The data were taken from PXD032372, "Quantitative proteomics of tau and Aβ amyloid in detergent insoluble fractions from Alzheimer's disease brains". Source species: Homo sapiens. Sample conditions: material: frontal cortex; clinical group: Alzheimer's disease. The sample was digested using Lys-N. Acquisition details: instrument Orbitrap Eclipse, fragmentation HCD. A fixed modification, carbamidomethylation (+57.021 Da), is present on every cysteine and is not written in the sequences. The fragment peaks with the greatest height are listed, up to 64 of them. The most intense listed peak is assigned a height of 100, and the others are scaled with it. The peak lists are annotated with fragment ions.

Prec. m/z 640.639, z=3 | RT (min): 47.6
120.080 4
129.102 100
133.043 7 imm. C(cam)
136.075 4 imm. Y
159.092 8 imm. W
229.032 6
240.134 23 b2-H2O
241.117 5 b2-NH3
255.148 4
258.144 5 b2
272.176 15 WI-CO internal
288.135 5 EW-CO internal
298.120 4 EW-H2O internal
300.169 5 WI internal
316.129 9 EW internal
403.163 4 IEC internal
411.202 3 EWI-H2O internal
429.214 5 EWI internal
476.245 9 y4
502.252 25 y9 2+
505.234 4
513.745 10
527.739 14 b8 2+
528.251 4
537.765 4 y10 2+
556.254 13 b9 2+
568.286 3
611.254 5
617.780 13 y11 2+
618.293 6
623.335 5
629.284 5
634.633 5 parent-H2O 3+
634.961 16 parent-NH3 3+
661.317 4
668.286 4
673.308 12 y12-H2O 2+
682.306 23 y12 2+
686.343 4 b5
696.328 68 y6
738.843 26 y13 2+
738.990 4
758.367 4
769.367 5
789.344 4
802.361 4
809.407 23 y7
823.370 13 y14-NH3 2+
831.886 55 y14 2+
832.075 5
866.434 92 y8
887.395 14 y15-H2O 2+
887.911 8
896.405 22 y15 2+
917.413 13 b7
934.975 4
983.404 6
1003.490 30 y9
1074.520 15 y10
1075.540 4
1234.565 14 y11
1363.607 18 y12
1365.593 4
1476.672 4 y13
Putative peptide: KEWIECAHGIGYTRAE
Conf.: 0.99
Mods: only the fixed ones | Molecular formula: C84H126N24O26S | Calculated mass: 1918.8996 Da | Cleavages seen: 11 of 15 | Organism: Homo sapiens | Observed mass: 1918.895 Da | Order not shown by the fragments: G11-Y12, T13-E16